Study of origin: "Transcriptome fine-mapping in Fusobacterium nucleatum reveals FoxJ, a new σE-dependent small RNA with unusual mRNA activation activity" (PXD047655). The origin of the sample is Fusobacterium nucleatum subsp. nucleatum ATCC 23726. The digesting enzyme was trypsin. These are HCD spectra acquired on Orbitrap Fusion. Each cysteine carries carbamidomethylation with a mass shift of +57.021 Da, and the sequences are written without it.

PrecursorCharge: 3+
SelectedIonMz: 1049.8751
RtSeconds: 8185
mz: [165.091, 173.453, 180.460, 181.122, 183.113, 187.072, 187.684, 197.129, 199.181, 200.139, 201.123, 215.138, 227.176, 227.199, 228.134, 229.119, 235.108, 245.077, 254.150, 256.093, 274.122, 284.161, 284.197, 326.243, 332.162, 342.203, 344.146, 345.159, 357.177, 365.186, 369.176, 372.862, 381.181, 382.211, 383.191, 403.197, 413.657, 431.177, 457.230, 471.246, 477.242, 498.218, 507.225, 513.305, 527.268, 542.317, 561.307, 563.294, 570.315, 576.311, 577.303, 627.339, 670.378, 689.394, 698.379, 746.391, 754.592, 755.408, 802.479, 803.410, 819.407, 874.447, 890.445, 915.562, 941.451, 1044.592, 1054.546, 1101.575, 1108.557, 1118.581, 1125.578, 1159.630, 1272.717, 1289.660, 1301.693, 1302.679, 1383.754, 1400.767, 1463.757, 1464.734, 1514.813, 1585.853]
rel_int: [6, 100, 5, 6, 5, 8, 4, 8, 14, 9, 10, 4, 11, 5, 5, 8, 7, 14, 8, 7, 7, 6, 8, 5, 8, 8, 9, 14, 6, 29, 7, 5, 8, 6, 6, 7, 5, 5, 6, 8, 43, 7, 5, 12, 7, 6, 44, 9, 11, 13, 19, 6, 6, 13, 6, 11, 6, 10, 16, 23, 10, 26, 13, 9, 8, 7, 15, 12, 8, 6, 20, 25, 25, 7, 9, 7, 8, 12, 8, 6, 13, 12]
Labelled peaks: 381.181 [y3 +SM[+15.9949]K], 577.303 [y5 +PV], 819.407 [y8 +GGQ], 890.445 [y9 +A], 1289.660 [y25²⁺], 227.176 [b2 +LI], 342.203 [b3 +D], 471.246 [b4 +E], 570.315 [b5 +V], 627.339 [b6 +G], 698.379 [b7 +A], 941.451 [b9 +EN], 1054.546 [b10 +I], 1125.578 [b11 +A], 513.305 [y5-CH4SO], 755.408 [y8-CH4SO], 1108.557 [b11-NH3], 199.181 [a2], 542.317 [a5], 670.378 [a7]
Proposed sequence: LIDEVGAENIAYVCLAVTVNLAGGQPVSM[+15.9949]K (90%)
Precursor mass error: +1.4 ppm; Explained intensity: 22%; Backbone bonds with an ion: 13 of 29; Protein's organism: Fusobacterium nucleatum; Observed mass: 3146.603 Da; Order not shown by the fragments: E8-N9, Y12-L21, G23-Q25, P26-V27, S28-K30